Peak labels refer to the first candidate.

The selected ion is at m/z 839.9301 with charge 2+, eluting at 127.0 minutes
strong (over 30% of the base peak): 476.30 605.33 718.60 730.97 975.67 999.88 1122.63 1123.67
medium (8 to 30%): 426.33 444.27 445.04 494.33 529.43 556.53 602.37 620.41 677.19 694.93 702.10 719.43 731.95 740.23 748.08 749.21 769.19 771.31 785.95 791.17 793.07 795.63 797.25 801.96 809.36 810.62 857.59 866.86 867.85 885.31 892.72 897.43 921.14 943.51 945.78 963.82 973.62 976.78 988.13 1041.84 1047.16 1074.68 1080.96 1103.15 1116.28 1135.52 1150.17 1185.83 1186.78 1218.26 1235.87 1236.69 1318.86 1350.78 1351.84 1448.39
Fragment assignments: 476.30 [y(4)], 605.33 [y(5)], 718.60 [y(6)], 975.67 [y(8)], 1122.63 [y(9)], 1235.87 [y(10)], 1350.78 [y(11)], 740.23 [y(12)^2+], 444.27 [b(4)], 1074.68 [b(9)], 730.97 [y(12)-18^2+], 426.33 [b(4)-18], 943.51 [b(8)-18], 529.43 [a(5)], 719.43 [y(6) isotope], 976.78 [y(8) isotope], 1123.67 [y(9) isotope], 1236.69 [y(10) isotope]
Best match: SLQDIFQEIESELK (confident)
Monoisotopic mass: 1677.8461 Da | Observed mass: 1677.846 Da

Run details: Peptides were generated by digestion with trypsin. How were the spectra acquired? On LTQ Orbitrap Velos, using CID. MS2 resolution: low (0.5 m/z tolerance).